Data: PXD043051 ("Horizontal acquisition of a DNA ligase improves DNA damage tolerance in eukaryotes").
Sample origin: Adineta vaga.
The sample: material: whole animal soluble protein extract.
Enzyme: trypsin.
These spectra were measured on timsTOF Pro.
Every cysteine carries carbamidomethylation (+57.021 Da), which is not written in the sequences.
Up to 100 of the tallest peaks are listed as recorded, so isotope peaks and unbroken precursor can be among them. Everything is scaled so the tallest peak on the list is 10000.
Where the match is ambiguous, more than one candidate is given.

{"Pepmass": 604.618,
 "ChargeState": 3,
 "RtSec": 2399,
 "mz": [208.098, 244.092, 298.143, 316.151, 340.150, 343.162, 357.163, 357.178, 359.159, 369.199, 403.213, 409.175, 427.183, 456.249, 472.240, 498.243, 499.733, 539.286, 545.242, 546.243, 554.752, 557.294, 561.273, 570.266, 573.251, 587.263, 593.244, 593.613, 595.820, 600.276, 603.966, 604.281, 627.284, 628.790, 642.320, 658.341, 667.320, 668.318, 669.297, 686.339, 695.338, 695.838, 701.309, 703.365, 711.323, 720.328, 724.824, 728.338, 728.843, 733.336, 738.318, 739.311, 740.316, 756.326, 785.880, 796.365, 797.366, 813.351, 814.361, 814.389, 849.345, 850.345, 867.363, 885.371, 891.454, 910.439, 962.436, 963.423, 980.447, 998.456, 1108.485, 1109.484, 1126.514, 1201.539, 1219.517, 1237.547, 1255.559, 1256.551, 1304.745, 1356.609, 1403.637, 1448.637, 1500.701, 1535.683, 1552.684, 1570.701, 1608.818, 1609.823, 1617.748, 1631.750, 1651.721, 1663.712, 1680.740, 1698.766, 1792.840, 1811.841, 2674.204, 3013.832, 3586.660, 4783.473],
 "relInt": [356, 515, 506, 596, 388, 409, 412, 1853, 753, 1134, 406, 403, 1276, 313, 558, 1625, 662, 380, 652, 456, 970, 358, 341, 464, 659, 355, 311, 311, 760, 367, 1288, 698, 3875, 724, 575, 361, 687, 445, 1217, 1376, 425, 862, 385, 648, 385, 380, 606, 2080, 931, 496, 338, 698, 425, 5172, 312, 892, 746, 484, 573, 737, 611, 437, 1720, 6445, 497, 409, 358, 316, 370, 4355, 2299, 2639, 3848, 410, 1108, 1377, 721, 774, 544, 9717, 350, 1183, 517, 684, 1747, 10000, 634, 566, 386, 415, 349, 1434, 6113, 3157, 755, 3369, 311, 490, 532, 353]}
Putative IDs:
1) LQDVTEQLEEEEHGR (prob. 0.99)
Theoretical neutral mass: 1810.8333 Da | Intensity explained: 70% | Bond coverage: 12 of 14 | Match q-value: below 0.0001
Marked peaks: 1570.70 [y13], 1356.61 [y11], 885.37 [y7], 1680.74 [y14-H2O], 756.33 [y6], 998.46 [y8], 627.28 [y5], 1126.51 [y9], 1811.84 [precursor], 1698.77 [y14], 1109.48 [y9-NH3], 728.34 [y12^2], 357.18 [b3], 1552.68 [y13-H2O], 867.36 [y7-H2O], 498.24 [y4], 1237.55 [y10-H2O], 686.34 [b6], 369.20 [y3], 554.75 [y9-H2O^2], 728.84 [y12^2 iso1], 1256.55 [y10 iso1], 359.16 [int(TEQ)], 814.39 [b7], 1255.56 [y10], 739.31 [y6-NH3], 499.73 [y8^2], 316.15 [int(DVT)], 472.24 [int(TEQL)], 244.09 [int(QD)], 298.14 [int(DVT-H2O)], 740.32 [y6-NH3 iso1], 343.16 [int(QDV)], 340.15 [b3-NH3], 539.29 [b5-H2O], 980.45 [y8-H2O], 658.34 [a6], 557.29 [b5], 738.32 [y6-H2O], 456.25 [b4]